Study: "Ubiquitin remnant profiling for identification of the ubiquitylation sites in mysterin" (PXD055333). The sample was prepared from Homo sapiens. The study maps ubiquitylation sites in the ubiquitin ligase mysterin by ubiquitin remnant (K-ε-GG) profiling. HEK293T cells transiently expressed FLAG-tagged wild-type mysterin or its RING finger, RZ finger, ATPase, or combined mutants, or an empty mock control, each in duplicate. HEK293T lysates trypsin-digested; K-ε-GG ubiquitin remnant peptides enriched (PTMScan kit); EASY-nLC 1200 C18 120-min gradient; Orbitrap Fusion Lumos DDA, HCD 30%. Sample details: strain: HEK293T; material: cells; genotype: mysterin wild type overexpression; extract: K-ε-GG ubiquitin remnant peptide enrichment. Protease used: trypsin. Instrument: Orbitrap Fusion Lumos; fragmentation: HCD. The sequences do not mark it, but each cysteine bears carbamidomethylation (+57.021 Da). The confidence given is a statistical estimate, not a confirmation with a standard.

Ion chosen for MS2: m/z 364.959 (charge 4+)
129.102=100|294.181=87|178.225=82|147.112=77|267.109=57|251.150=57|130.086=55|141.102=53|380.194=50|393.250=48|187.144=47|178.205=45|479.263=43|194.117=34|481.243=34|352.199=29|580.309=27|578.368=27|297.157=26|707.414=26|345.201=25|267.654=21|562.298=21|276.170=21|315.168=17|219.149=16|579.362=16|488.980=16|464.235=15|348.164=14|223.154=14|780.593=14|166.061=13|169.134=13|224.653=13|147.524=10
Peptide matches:
1. TLHEVLEK(gg)VFK - 99%
Calculated mass: 1455.8086 Da | Backbone bonds with an ion: 6 of 10 | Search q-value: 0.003 | From protein: Maturin (MTURN, Q8N3F0) | Location: 81-91 | Organism: Homo sapiens | Neutral mass: 1455.807 Da | Residues whose order the peaks leave open: T1-H3, L6-K8
What each peak is: 147.112 y1 | 294.181 y2 | 393.250 y3 | 352.199 b3 | 481.243 b4 | 580.309 b5 | 129.102 y1-H2O | 130.086 y1-NH3 | 276.170 y2-H2O | 562.298 b5-H2O | 187.144 a2 | 380.194 LHE internal | 479.263 LHEV internal